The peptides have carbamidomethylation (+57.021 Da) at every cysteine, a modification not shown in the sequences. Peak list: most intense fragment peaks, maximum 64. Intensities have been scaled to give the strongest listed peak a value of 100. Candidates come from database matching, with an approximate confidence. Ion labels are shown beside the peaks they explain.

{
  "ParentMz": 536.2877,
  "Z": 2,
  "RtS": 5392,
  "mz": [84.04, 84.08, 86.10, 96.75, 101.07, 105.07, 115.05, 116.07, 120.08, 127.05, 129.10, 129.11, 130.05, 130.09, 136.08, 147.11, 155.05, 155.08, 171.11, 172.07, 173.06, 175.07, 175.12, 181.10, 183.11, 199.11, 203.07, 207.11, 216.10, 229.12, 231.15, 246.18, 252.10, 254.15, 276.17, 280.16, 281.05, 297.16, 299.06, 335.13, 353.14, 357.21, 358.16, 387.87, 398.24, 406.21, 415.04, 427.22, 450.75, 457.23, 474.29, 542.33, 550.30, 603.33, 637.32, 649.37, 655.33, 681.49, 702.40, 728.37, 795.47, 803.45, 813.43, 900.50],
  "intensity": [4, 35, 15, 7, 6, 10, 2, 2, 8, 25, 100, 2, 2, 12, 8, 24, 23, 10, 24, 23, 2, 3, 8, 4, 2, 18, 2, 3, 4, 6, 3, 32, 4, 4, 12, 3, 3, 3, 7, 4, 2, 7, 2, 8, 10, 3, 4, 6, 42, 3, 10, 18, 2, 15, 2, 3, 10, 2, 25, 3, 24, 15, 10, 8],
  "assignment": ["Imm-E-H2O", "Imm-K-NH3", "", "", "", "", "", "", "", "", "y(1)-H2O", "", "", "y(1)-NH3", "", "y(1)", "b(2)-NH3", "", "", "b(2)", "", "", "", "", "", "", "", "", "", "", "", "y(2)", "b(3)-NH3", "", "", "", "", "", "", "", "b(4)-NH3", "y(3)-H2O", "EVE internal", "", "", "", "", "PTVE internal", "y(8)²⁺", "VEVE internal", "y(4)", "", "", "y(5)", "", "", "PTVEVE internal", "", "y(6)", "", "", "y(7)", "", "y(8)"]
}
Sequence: GNPTVEVEVK
Est. probability: 0.99
PTMs: none
Chemical formula: C46H78N12O17
Calculated monoisotopic mass: 1070.5608 Da
Precursor error: +0.1 ppm
Share of listed intensity explained: 57%
Protein match: Enolase (TRIADDRAFT_37880, B3RZY5)
Order not fixed by the main ion series: G1-N2, V7-E8

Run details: The sample was sourced from Trichoplax sp. H2. Sample conditions: material: whole animals. Cleaved with trypsin. The spectra come from Q Exactive, and fragmentation was by HCD.